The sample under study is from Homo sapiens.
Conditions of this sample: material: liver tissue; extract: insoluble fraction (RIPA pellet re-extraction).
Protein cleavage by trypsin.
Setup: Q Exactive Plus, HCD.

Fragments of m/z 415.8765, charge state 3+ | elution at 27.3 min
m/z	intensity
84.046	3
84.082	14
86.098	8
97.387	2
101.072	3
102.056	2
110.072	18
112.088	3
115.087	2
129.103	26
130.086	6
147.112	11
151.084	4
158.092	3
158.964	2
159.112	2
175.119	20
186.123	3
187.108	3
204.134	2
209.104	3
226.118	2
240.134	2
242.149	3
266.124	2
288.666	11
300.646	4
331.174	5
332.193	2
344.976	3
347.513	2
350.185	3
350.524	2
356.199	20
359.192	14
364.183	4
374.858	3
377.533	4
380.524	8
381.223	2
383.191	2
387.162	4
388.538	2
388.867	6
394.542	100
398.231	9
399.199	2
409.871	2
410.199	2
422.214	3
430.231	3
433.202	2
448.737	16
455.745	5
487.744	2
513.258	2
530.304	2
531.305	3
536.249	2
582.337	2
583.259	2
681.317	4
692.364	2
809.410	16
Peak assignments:
- p-CH4SO³⁺, 394.542
- y1, 175.119
- y7-CH4SO²⁺, 398.231
- y8-CH4SO²⁺, 455.745
- y9³⁺, 377.533
- b3, 387.162
- b5²⁺, 300.646
- y1-NH3, 158.092
- imm R-NH3, 112.088
- y7²⁺, 430.231
- imm Q-NH3, 84.046
- imm Q, 101.072
- y5-CH4SO, 582.337
- b5-NH3, 583.259
- p-H2O³⁺, 409.871
- y8²⁺, 487.744
- b9²⁺, 536.249
- p-NH3³⁺, 410.199
What it could be: {"DRDGRPQVM[Oxidation]R": 0.90}
Formula: C48H84N20O17S; Monoisotopic mass: 1244.6044 Da; Share of listed intensity explained: 40%; Protein match: Tenascin-X (TNXB, P22105); Protein positions: 2772-2781; Taxon: Homo sapiens; Neutral mass: 1244.608 Da; Residues whose order the peaks leave open: G4-R5, P6-M9